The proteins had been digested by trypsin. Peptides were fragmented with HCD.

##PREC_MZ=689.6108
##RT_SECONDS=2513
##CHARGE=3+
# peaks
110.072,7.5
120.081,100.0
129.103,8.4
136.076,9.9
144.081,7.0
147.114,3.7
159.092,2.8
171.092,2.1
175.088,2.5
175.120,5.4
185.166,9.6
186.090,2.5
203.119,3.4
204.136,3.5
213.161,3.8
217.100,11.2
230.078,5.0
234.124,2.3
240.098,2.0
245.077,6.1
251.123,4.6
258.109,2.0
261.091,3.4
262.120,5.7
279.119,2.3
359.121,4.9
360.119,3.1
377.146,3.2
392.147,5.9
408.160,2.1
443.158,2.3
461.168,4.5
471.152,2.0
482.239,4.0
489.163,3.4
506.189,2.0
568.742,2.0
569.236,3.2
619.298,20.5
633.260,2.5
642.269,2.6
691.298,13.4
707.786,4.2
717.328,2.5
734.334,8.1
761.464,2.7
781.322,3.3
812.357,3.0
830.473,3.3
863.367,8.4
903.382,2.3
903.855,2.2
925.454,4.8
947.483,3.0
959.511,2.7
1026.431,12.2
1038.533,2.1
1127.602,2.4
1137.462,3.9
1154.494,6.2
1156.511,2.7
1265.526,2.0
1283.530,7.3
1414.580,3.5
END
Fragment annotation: 482.239 y4+, 619.298 y5+ +H, 863.367 y7+ +ED, 1026.431 y8+ +Y, 1154.494 y9+ +Q, 1283.530 y10+ +E, 642.269 y10++, 1414.580 y11+ +M, 707.786 y11++, 781.322 y12++ +F, 262.120 b2+ +FN, 377.146 b3+ +D, 506.189 b4+ +E, 1137.462 y9-NH3+, 568.742 y9-H2O++, 569.236 y9-NH3++, 1265.526 y10-H2O+, 633.260 y10-H2O++, 360.119 b3-NH3+, 489.163 b4-NH3+, 234.124 a2+, 230.078 int ND, 240.098 int EQ-H2O, 245.077 int DE, 251.123 int FM-CO, 258.109 int EQ, 261.091 int ME, 279.119 int FM, 359.121 int NDE, 392.147 int DEF, 408.160 int EFM, 110.072 immonium H, 120.081 immonium F, 136.076 immonium Y
First choice: FNDEFMEQYEDHRGYS, 0.99
Calculated monoisotopic mass: 2065.8112 Da | Precursor mass error: -0.3 ppm | Intensity explained: 67%